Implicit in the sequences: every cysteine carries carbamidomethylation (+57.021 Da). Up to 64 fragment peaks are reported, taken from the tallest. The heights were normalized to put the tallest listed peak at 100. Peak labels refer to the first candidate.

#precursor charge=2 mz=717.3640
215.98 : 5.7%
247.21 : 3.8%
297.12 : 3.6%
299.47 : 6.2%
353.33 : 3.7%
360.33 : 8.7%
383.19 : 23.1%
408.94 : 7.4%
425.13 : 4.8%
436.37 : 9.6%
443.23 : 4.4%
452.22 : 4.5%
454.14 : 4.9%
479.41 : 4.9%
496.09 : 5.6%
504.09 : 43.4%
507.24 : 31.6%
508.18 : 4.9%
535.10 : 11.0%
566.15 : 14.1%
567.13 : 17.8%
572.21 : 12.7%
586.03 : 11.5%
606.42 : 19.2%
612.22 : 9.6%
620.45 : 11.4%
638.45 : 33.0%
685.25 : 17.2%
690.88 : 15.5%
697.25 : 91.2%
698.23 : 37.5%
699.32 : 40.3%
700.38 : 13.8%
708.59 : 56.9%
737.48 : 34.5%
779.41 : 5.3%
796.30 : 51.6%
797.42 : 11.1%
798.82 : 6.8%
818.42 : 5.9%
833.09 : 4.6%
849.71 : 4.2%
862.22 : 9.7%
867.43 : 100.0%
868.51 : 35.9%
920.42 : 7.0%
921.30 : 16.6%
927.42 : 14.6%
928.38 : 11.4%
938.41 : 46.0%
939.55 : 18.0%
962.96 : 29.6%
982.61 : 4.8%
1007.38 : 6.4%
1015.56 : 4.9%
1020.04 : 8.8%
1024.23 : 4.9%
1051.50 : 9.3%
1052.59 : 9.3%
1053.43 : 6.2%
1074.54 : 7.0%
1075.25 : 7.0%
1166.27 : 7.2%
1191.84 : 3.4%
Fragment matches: {"360.33": "y3", "383.19": "b4", "507.24": "y4", "508.18": "y4+i", "638.45": "b7", "697.25": "y5", "698.23": "y5+i", "708.59": "precursor-18(2+)", "737.48": "b8", "779.41": "y6-17", "796.30": "y6", "797.42": "y6+i", "867.43": "y7", "868.51": "y7+i", "920.42": "y8-18", "927.42": "b9", "938.41": "y8", "939.55": "y8+i", "1051.50": "y9", "1074.54": "b10"}
Rank 1: GPLDLAAVW(kyn)M(ox)QGR (90%)
PTMs: oxidation to kynurenine on W9 and oxidation on M10 | Formula: C62H100N18O19S | Theoretical neutral mass: 1432.7133 Da | Precursor error: +0.1 ppm | Matched intensity: 58% | Protein: RecQ-mediated genome instability protein 2 (RMI2, Q96E14) | Protein's organism: Homo sapiens | Precursor neutral mass: 1432.713 Da

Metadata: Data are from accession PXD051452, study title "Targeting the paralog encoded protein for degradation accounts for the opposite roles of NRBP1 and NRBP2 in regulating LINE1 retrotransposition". Species of origin: Homo sapiens. The sample: strain: MCF-7; material: cells; extract: immunoprecipitate, in-gel trypsin digest. Proteins were cut into peptides with trypsin. Fragment tolerance: 0.5 m/z.